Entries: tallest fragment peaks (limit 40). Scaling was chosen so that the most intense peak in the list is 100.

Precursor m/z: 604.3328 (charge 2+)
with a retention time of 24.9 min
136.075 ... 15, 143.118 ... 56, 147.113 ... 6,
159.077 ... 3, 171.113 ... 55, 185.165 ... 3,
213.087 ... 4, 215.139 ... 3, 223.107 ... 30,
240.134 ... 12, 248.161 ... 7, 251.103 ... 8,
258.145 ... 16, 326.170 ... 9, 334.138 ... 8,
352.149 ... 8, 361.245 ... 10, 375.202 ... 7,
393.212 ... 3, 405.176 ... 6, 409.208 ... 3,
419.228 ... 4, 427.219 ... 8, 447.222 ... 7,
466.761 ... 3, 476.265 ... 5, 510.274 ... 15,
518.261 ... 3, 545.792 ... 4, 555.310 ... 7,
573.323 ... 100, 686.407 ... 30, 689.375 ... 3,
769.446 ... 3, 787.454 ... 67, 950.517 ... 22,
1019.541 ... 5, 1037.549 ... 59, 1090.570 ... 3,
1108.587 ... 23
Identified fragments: 136.08 = Y immonium, 143.12 = a2+, 147.11 = y1+, 159.08 = internal-AS, 171.11 = b2+, 213.09 = internal-PD, 215.14 = internal-TL, 223.11 = internal-SY-CO, 240.13 = b3-H2O+, 248.16 = y2+, 251.10 = internal-SY, 258.15 = b3+, 326.17 = internal-LPD, 334.14 = internal-SYT-H2O, 352.15 = internal-SYT, 361.25 = y3+, 427.22 = internal-TLPD, 466.76 = y8-H2O++, 510.27 = y9-H2O++, 545.79 = y10-H2O++, 555.31 = y5-H2O+, 573.32 = y5+, 686.41 = y6+, 769.45 = y7-H2O+, 787.45 = y7+, 950.52 = y8+, 1019.54 = y9-H2O+, 1037.55 = y9+, 1090.57 = y10-H2O+, 1108.59 = y10+
Candidates, best first:
1) VASYTLPDLTK [99%]
Mods: none
Elemental formula: C55H90N12O18
Precursor mass error: +1.2 ppm
Matched intensity: 93%
Bonds covered: 9 of 10
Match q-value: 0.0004
Taxon: Eubacterium maltosivorans

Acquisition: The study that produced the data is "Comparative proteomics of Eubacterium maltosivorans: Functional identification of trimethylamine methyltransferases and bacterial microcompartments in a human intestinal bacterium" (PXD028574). The sample under study is from Eubacterium maltosivorans. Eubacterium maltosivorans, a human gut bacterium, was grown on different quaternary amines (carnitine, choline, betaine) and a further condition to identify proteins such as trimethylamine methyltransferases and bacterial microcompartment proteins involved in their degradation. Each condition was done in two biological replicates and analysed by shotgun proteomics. Cell pellets were sonicated, reduced (DTT), denatured (urea), alkylated (acrylamide), cleaned up by PAC on speedbeads, trypsin-digested overnight; peptides analysed by nanoLC-MS/MS on an Orbitrap Exploris 480. Sample details: material: cells; medium: basal medium with 2.5 g/L peptone and 2.5 g/L yeast extract; treatment: betaine; dose: 20 mM; time: late exponential phase. Proteins were subjected to digestion with trypsin. MS2 spectra: HCD, acquired on Orbitrap Exploris 480.